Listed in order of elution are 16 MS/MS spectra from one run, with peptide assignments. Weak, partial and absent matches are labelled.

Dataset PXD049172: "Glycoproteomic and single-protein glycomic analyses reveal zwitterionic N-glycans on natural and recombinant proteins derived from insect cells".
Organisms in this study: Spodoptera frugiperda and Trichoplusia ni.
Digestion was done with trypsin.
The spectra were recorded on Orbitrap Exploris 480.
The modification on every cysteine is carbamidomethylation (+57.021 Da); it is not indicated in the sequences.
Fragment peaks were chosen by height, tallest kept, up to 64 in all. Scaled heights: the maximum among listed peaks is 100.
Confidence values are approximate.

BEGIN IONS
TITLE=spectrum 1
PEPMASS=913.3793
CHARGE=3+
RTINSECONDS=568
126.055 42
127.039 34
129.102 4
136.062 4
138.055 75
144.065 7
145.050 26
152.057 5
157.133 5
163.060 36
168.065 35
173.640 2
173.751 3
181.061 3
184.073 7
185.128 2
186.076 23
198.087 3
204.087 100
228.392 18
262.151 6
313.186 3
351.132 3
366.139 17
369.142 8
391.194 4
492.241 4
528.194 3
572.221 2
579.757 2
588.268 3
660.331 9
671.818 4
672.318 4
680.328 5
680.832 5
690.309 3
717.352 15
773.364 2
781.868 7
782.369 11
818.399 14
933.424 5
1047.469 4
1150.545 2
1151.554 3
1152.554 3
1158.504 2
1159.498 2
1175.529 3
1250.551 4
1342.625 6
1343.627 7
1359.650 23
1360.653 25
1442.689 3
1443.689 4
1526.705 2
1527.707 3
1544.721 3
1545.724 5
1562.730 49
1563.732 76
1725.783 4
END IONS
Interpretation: ALQN(HexNAc2Hex6)DTGPATESR
Chance of being right: 90%
Annotated peaks:
262.151,y2
391.194,y3
492.241,y4
660.331,y6
717.352,y7
818.399,y8
933.424,y9
1047.469,y10
1175.529,y11
588.268,y11++
185.128,b2
313.186,b3
1158.504,y11-NH3
579.757,y11-NH3++
157.133,a2
138.055,ox HexNAc fragment
144.065,ox HexNAc fragment
168.065,ox HexNAc-2H2O
186.076,ox HexNAc-H2O
204.087,ox HexNAc
366.139,ox HexHexNAc
528.194,ox Hex2HexNAc
680.328,Y0++
781.868,Y1++
1359.650,Y0
1562.730,Y1
680.832,Y0++ isotope
782.369,Y1++ isotope
1159.498,y11-NH3 isotope
1360.653,Y0 isotope
1563.732,Y1 isotope

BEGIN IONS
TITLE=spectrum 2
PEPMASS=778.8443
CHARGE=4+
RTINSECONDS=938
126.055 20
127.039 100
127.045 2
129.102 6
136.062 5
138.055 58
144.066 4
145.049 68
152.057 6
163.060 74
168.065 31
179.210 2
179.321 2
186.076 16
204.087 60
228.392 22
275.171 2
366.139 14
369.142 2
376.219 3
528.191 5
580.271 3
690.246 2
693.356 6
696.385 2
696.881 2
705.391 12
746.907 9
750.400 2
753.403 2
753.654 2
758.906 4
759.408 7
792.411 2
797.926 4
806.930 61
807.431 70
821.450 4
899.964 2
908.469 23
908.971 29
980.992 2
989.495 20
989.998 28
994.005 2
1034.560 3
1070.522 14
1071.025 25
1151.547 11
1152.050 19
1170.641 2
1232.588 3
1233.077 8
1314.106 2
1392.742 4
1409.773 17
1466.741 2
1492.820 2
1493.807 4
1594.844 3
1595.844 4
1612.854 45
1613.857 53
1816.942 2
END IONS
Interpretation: VLDDHLKN(HexNAc2Hex8)VTQK
Chance of being right: 90%
Annotated peaks:
275.171,y2
376.219,y3
580.271,b5
693.356,b6
821.450,b7
1034.560,b9
129.102,y1-H2O
138.055,ox HexNAc fragment
144.066,ox HexNAc fragment
168.065,ox HexNAc-2H2O
186.076,ox HexNAc-H2O
204.087,ox HexNAc
366.139,ox HexHexNAc
528.191,ox Hex2HexNAc
705.391,Y0++
806.930,Y1++
908.469,Y2++
989.495,Y3++
1070.522,Y4++
1151.547,Y5++
1409.773,Y0
1612.854,Y1
807.431,Y1++ isotope
908.971,Y2++ isotope
989.998,Y3++ isotope
1071.025,Y4++ isotope
1152.050,Y5++ isotope
1613.857,Y1 isotope

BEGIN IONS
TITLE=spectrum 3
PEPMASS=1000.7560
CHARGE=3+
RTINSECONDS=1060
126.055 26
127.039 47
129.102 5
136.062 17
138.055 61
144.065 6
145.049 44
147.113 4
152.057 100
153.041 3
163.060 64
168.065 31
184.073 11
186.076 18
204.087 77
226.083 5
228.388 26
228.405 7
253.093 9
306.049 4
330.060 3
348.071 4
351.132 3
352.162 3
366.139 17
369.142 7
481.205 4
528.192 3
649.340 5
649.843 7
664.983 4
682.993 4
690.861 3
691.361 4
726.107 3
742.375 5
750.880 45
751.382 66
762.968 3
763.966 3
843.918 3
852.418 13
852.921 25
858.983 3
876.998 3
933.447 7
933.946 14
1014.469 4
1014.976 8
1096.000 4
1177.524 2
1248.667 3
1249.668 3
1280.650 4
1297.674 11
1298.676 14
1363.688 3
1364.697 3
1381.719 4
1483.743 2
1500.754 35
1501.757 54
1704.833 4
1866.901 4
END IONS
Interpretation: HDVELTN(HexNAc2Hex8)QTLK
Chance of being right: 90%
Annotated peaks:
147.113,y1
253.093,b2
352.162,b3
481.205,b4
129.102,y1-H2O
138.055,ox HexNAc fragment
144.065,ox HexNAc fragment
168.065,ox HexNAc-2H2O
186.076,ox HexNAc-H2O
204.087,ox HexNAc
366.139,ox HexHexNAc
528.192,ox Hex2HexNAc
649.340,Y0++
750.880,Y1++
852.418,Y2++
933.447,Y3++
1014.469,Y4++
1297.674,Y0
1500.754,Y1
649.843,Y0++ isotope
751.382,Y1++ isotope
852.921,Y2++ isotope
933.946,Y3++ isotope
1014.976,Y4++ isotope
1298.676,Y0 isotope
1501.757,Y1 isotope

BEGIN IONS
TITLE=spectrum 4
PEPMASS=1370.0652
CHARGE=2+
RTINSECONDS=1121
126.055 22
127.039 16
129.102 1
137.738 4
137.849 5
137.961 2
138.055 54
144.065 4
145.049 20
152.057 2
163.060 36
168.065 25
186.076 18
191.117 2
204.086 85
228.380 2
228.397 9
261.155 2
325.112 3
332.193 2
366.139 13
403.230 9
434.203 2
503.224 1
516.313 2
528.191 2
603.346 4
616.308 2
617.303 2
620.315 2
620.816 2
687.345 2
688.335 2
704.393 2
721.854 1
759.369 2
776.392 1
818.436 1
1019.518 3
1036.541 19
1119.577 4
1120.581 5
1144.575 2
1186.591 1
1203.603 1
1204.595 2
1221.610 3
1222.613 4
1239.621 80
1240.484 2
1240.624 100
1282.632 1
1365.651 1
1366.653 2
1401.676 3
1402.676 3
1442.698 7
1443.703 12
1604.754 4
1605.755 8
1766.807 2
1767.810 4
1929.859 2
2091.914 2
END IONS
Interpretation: AFN(HexNAc2Hex8)TSIAANK
Chance of being right: 90%
Annotated peaks:
261.155,y2
332.193,y3
403.230,y4
516.313,y5
603.346,y6
704.393,y7
818.436,y8
434.203,b4
776.392,b8
129.102,y1-H2O
503.224,b5-H2O
616.308,b6-H2O
687.345,b7-H2O
688.335,b7-NH3
759.369,b8-NH3
191.117,a2
138.055,ox HexNAc fragment
144.065,ox HexNAc fragment
168.065,ox HexNAc-2H2O
186.076,ox HexNAc-H2O
204.086,ox HexNAc
366.139,ox HexHexNAc
528.191,ox Hex2HexNAc
620.315,Y1++
721.854,Y2++
1036.541,Y0
1239.621,Y1
1442.698,Y2
1604.754,Y3
1766.807,Y4
620.816,Y1++ isotope
1240.624,Y1 isotope
1605.755,Y3 isotope

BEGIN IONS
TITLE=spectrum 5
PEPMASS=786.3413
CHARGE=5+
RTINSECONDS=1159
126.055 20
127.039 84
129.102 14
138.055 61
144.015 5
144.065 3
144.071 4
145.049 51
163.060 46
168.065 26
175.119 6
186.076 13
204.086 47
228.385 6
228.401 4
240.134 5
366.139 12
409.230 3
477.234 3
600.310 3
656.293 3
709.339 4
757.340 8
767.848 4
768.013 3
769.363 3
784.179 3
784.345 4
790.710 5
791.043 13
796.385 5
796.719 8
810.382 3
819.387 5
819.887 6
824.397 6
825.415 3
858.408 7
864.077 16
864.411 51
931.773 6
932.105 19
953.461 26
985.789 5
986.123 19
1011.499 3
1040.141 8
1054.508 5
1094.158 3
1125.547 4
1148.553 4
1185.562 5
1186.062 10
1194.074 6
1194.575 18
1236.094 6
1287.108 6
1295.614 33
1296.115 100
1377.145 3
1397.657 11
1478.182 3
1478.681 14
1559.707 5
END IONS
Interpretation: LNSERPQWHN(HexNAc2Hex7)ATPVTCSPHR
Chance of being right: 90%
Annotated peaks:
175.119,y1
409.230,y3
656.293,y5
757.340,y6
953.461,y8
477.234,y8++
1054.508,y9
1125.547,y10
600.310,b5
825.415,b7
1011.499,b8
1148.553,b9
709.339,b12-NH3++
138.055,ox HexNAc fragment
144.065,ox HexNAc fragment
168.065,ox HexNAc-2H2O
186.076,ox HexNAc-H2O
204.086,ox HexNAc
366.139,ox HexHexNAc
796.385,Y0+++
864.077,Y1+++
931.773,Y2+++
985.789,Y3+++
1194.074,Y0++
1295.614,Y1++
1478.182,Y3++
796.719,Y0+++ isotope
932.105,Y2+++ isotope
1296.115,Y1++ isotope

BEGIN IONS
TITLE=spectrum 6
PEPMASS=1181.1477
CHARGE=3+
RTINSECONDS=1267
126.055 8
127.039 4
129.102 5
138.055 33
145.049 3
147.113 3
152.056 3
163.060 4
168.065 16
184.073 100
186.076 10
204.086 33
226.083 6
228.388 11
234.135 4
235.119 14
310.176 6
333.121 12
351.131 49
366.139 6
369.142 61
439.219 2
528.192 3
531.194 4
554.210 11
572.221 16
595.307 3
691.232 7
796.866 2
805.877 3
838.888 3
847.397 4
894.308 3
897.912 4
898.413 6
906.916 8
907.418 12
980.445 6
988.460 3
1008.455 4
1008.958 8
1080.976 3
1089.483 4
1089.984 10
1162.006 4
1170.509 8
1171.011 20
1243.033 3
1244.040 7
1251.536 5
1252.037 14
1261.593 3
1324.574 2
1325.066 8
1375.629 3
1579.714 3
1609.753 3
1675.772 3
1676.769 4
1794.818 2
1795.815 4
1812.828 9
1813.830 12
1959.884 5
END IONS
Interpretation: HPN(HexNAc4Hex6Fuc1)SSVTYEGVEYK selected as M+1
Chance of being right: 90%
Annotated peaks:
147.113,y1
310.176,y2
439.219,y3
595.307,y5
988.460,y8
1261.593,y11
1375.629,y12
235.119,b2
129.102,y1-H2O
138.055,ox HexNAc fragment
168.065,ox HexNAc-2H2O
186.076,ox HexNAc-H2O
204.086,ox HexNAc
366.139,ox HexHexNAc
528.192,ox Hex2HexNAc
906.916,Y1++
1008.455,Y2++
1089.483,Y3++
1170.509,Y4++
1251.536,Y5++
1609.753,Y0
1812.828,Y1
907.418,Y1++ isotope
1008.958,Y2++ isotope
1089.984,Y3++ isotope
1171.011,Y4++ isotope
1252.037,Y5++ isotope
1813.830,Y1 isotope

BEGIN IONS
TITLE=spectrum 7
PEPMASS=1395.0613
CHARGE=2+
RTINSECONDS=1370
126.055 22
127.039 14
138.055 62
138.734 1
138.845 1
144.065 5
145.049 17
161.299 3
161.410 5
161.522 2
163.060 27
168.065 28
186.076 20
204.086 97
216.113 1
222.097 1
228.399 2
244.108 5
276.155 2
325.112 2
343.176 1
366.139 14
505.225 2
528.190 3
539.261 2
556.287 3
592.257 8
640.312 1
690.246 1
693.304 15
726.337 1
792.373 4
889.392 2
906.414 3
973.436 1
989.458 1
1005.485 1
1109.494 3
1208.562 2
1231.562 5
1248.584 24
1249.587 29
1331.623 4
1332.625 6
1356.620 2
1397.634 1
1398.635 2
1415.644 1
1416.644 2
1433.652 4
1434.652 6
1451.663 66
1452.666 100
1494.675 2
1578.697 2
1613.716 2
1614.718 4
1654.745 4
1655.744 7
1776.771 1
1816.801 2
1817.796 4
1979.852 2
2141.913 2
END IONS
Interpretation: GWVN(HexNAc2Hex7)VTSNDEK
Chance of being right: 90%
Annotated peaks:
276.155,y2
505.225,y4
592.257,y5
693.304,y6
792.373,y7
906.414,y8
1005.485,y9
244.108,b2
343.176,b3
556.287,b5
973.436,b9
889.392,y8-NH3
539.261,b5-NH3
640.312,b6-NH3
216.113,a2
138.055,ox HexNAc fragment
144.065,ox HexNAc fragment
168.065,ox HexNAc-2H2O
186.076,ox HexNAc-H2O
204.086,ox HexNAc
366.139,ox HexHexNAc
528.190,ox Hex2HexNAc
726.337,Y1++
1248.584,Y0
1451.663,Y1
1654.745,Y2
1816.801,Y3
1249.587,Y0 isotope
1452.666,Y1 isotope
1655.744,Y2 isotope

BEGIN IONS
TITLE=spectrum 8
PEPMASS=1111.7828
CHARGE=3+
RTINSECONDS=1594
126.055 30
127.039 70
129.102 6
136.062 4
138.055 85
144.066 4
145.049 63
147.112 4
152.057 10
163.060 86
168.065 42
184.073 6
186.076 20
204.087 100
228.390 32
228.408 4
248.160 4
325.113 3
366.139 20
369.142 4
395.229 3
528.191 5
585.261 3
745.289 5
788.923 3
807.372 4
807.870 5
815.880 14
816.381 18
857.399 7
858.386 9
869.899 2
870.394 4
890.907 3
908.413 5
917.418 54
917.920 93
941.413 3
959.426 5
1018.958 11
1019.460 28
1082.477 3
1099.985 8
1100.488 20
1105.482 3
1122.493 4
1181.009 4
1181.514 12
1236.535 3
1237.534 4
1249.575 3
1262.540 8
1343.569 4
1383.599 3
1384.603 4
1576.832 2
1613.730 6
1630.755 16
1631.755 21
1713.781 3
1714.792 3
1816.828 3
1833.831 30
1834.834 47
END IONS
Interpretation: TSTASHCLTYN(HexNAc2Hex8)FTK
Chance of being right: 90%
Annotated peaks:
147.112,y1
248.160,y2
395.229,y3
585.261,b6
745.289,b7
858.386,b8
959.426,b9
1122.493,b10
1236.535,b11
1383.599,b12
129.102,y1-H2O
941.413,b9-H2O
138.055,ox HexNAc fragment
144.066,ox HexNAc fragment
168.065,ox HexNAc-2H2O
186.076,ox HexNAc-H2O
204.087,ox HexNAc
366.139,ox HexHexNAc
528.191,ox Hex2HexNAc
815.880,Y0++
917.418,Y1++
1018.958,Y2++
1099.985,Y3++
1181.009,Y4++
1630.755,Y0
1833.831,Y1
816.381,Y0++ isotope
917.920,Y1++ isotope
1100.488,Y3++ isotope
1384.603,b12 isotope
1631.755,Y0 isotope
1834.834,Y1 isotope

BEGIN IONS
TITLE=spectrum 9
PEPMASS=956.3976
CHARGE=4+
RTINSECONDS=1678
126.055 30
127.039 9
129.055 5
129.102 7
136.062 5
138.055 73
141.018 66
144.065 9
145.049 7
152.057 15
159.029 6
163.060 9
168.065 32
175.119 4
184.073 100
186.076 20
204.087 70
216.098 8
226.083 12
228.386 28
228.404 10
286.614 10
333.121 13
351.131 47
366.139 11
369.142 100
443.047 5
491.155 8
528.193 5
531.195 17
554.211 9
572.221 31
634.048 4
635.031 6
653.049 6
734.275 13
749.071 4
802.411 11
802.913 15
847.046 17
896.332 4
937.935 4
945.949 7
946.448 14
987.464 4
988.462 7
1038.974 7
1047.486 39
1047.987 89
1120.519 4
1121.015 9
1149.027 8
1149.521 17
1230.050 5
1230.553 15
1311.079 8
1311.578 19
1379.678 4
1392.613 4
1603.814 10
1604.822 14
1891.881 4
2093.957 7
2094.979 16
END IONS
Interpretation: SQCDPKDDVLTN(HexNAc4Hex6Fuc1)ETLR selected as M+1
Chance of being right: 90%
Annotated peaks:
175.119,y1
216.098,b2
491.155,b4
138.055,ox HexNAc fragment
144.065,ox HexNAc fragment
168.065,ox HexNAc-2H2O
186.076,ox HexNAc-H2O
204.087,ox HexNAc
366.139,ox HexHexNAc
528.193,ox Hex2HexNAc
945.949,Y0++
1047.486,Y1++
1120.519,Y1+Fuc++
1149.027,Y2++
1230.050,Y3++
1311.079,Y4++
2093.957,Y1
946.448,Y0++ isotope
1047.987,Y1++ isotope
1121.015,Y1+Fuc++ isotope
1149.521,Y2++ isotope
1230.553,Y3++ isotope
1311.578,Y4++ isotope

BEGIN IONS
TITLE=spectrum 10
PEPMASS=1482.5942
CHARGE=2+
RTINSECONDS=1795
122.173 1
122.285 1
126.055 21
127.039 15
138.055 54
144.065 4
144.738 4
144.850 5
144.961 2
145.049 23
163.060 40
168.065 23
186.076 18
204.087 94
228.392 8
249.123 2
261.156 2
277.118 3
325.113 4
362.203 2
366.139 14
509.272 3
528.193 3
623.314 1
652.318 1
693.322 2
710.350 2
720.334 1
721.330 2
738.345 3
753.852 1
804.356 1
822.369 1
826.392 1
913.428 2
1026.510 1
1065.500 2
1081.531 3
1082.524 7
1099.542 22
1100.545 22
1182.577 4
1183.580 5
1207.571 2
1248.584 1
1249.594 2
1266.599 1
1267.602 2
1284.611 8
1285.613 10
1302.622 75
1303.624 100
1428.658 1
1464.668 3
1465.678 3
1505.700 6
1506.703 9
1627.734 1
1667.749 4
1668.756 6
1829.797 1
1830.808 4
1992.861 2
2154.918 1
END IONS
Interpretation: EFISN(HexNAc2Hex9)FTNK
Chance of being right: 90%
Annotated peaks:
261.156,y2
362.203,y3
509.272,y4
623.314,y5
710.350,y6
277.118,b2
738.345,b6
693.322,y6-NH3
720.334,b6-H2O
822.369,b7-NH3
249.123,a2
138.055,ox HexNAc fragment
144.065,ox HexNAc fragment
168.065,ox HexNAc-2H2O
186.076,ox HexNAc-H2O
204.087,ox HexNAc
366.139,ox HexHexNAc
528.193,ox Hex2HexNAc
1099.542,Y0
1302.622,Y1
1505.700,Y2
1667.749,Y3
1829.797,Y4
1100.545,Y0 isotope
1303.624,Y1 isotope
1506.703,Y2 isotope
1668.756,Y3 isotope

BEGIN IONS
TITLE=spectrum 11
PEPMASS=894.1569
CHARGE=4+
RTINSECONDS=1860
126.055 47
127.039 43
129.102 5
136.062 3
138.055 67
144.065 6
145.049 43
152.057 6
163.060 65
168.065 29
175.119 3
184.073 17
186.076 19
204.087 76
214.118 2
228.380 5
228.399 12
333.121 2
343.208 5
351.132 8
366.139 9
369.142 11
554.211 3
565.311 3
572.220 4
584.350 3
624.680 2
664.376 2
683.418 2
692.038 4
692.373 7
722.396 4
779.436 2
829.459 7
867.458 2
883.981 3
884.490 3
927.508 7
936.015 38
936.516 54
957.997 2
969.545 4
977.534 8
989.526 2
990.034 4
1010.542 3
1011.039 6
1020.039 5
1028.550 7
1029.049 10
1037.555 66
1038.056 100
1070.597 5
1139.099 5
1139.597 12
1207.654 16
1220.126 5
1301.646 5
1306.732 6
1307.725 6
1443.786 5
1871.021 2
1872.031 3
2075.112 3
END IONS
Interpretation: N(HexNAc2Hex8)VTLHVHTSQAVQLPAR
Chance of being right: 90%
Annotated peaks:
175.119,y1
343.208,y3
584.350,y5
683.418,y6
969.545,y9
1070.597,y10
1207.654,y11
1306.732,y12
1443.786,y13
722.396,y13++
829.459,y15++
214.118,b2
565.311,b5
664.376,b6
989.526,b9
138.055,ox HexNAc fragment
144.065,ox HexNAc fragment
168.065,ox HexNAc-2H2O
186.076,ox HexNAc-H2O
204.087,ox HexNAc
366.139,ox HexHexNAc
692.038,Y1+++
936.015,Y0++
1037.555,Y1++
1139.099,Y2++
1220.126,Y3++
1871.021,Y0
692.373,Y1+++ isotope
936.516,Y0++ isotope
1038.056,Y1++ isotope
1139.597,Y2++ isotope
1307.725,y12 isotope
1872.031,Y0 isotope

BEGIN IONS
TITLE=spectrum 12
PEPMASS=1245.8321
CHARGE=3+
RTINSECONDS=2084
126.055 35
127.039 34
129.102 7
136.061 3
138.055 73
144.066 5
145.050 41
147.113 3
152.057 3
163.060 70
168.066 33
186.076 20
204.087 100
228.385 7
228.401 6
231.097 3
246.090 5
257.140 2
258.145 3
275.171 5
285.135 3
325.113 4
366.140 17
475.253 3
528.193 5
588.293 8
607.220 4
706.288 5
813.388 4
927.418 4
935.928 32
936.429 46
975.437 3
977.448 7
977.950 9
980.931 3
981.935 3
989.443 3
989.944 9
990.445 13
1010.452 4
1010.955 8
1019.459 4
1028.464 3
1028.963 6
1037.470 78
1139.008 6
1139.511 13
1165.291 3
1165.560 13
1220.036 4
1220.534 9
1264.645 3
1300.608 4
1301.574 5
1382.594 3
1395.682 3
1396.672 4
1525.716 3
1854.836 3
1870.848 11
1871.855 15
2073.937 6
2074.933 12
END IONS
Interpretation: N(HexNAc2Hex9)MTEMVKPCFSAAEQK
Chance of being right: 90%
Annotated peaks:
147.113,y1
275.171,y2
475.253,y4
1037.470,y9
1165.560,y10
1264.645,y11
1395.682,y12
813.388,y14++
246.090,b2
607.220,b5
706.288,b6
129.102,y1-H2O
258.145,y2-NH3
1019.459,y9-H2O
1220.534,b10-H2O
138.055,ox HexNAc fragment
144.066,ox HexNAc fragment
168.066,ox HexNAc-2H2O
186.076,ox HexNAc-H2O
204.087,ox HexNAc
366.140,ox HexHexNAc
528.193,ox Hex2HexNAc
935.928,Y0++
1139.008,Y2++
1220.036,Y3++
1870.848,Y0
2073.937,Y1
231.097,TE internal
936.429,Y0++ isotope
1139.511,Y2++ isotope
1871.855,Y0 isotope
2074.933,Y1 isotope

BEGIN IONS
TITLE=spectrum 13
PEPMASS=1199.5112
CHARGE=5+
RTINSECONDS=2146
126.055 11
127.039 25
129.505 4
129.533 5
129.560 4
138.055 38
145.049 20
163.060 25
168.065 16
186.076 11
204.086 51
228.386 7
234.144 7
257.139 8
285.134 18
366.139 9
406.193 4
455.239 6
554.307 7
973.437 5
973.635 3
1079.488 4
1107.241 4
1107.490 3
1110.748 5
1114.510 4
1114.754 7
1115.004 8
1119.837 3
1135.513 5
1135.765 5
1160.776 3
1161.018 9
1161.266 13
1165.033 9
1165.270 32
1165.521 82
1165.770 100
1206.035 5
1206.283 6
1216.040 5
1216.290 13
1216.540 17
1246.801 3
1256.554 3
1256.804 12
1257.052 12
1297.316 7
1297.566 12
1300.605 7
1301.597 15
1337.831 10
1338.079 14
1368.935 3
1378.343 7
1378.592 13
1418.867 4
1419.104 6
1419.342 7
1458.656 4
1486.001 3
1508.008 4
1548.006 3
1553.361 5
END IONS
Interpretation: unidentified

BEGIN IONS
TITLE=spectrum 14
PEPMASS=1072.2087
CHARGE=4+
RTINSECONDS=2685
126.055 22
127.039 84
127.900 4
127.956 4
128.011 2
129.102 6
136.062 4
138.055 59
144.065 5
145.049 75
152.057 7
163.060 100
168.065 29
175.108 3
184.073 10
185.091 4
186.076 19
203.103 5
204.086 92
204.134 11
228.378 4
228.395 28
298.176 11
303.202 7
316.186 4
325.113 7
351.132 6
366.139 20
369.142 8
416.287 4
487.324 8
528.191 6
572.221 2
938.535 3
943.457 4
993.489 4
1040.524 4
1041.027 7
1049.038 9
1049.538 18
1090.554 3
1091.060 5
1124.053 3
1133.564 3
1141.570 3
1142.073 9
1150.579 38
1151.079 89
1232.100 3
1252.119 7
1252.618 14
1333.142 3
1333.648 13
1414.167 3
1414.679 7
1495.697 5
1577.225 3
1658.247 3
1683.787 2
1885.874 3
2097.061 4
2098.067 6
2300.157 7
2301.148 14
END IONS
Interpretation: TTLVDNNTWNNSHIALVGK with an N-glycan of composition HexNAc2Hex11 (+2188.740 Da) (unlocalised)
Chance of being right: 90%
Annotated peaks:
204.134,y2
303.202,y3
416.287,y4
487.324,y5
938.535,y9
203.103,b2
316.186,b3
129.102,y1-H2O
185.091,b2-H2O
298.176,b3-H2O
175.108,a2
138.055,ox HexNAc fragment
144.065,ox HexNAc fragment
168.065,ox HexNAc-2H2O
186.076,ox HexNAc-H2O
204.086,ox HexNAc
366.139,ox HexHexNAc
528.191,ox Hex2HexNAc
1049.038,Y0++
1150.579,Y1++
1252.119,Y2++
1333.142,Y3++
1414.167,Y4++
2097.061,Y0
2300.157,Y1
1049.538,Y0++ isotope
1151.079,Y1++ isotope
1252.618,Y2++ isotope
1414.679,Y4++ isotope
2098.067,Y0 isotope
2301.148,Y1 isotope

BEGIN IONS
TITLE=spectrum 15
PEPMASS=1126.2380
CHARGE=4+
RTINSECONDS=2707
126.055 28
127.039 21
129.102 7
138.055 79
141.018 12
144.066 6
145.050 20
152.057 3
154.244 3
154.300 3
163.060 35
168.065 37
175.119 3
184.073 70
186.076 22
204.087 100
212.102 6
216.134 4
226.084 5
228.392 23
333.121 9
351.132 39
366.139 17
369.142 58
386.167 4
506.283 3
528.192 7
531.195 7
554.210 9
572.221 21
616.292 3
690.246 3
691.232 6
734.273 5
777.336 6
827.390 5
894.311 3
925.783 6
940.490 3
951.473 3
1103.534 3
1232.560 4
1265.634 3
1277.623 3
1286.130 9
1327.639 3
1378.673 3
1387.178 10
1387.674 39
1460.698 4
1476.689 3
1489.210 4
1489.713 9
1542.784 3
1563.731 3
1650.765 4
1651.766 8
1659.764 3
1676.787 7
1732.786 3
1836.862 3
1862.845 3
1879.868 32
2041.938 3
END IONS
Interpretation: none found

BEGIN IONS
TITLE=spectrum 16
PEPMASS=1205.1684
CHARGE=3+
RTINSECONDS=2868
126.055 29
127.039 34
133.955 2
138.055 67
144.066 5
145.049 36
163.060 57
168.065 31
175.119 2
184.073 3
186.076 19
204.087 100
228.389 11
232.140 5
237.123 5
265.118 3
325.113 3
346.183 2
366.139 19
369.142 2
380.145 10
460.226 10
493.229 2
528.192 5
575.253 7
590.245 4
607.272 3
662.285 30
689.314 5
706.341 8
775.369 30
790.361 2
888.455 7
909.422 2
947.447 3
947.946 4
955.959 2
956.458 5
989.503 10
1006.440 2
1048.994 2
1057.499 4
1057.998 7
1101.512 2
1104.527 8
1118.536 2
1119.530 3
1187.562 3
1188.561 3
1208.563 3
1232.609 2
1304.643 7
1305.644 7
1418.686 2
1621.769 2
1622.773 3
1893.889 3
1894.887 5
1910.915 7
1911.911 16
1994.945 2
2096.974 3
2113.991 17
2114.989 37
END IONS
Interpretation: TYDLN(HexNAc2Hex8)VTDTIISDNNGR
Chance of being right: 90%
Annotated peaks:
175.119,y1
232.140,y2
346.183,y3
460.226,y4
575.253,y5
662.285,y6
775.369,y7
888.455,y8
989.503,y9
1104.527,y10
1304.643,y12
1418.686,y13
265.118,b2
380.145,b3
493.229,b4
607.272,b5
706.341,b6
1187.562,y11-H2O
590.245,b5-NH3
689.314,b6-NH3
790.361,b7-NH3
1006.440,b9-NH3
1118.536,b10-H2O
1119.530,b10-NH3
1232.609,b11-NH3
237.123,a2
138.055,ox HexNAc fragment
144.066,ox HexNAc fragment
168.065,ox HexNAc-2H2O
186.076,ox HexNAc-H2O
204.087,ox HexNAc
366.139,ox HexHexNAc
528.192,ox Hex2HexNAc
955.959,Y0++
1057.499,Y1++
1910.915,Y0
2113.991,Y1
956.458,Y0++ isotope
1057.998,Y1++ isotope
1188.561,y11-H2O isotope
1305.644,y12 isotope
1911.911,Y0 isotope
2114.989,Y1 isotope